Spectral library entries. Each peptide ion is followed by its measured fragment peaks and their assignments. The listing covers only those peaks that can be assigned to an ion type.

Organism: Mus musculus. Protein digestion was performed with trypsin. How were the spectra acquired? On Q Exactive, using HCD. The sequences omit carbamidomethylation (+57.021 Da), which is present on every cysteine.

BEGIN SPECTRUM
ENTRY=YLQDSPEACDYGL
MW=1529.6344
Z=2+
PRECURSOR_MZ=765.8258
"mz","height","label"
"132.102","20","y1"
"133.043","10","imm(C(cam))"
"136.076","100","imm(Y)"
"189.123","30","y2"
"221.091","8","int(YG)"
"227.102","18","int(PE)"
"244.092","11","int(QD)"
"249.159","20","a2"
"251.102","17","int(DY-CO)"
"276.064","20","int(CD)"
"277.154","12","b2"
"279.097","6","int(DY)"
"298.139","13","int(PEA)"
"331.124","10","int(QDS)"
"347.100","13","int(ACD)"
"352.187","8","y3"
"405.213","9","b3"
"439.127","8","int(CDY)"
"573.197","32","int(PEACD)"
"607.275","10","b5"
"833.369","8","b7"
"904.404","9","b8"
"924.372","9","y8"
"1179.467","8","b10"
END SPECTRUM
Estimated confidence: secure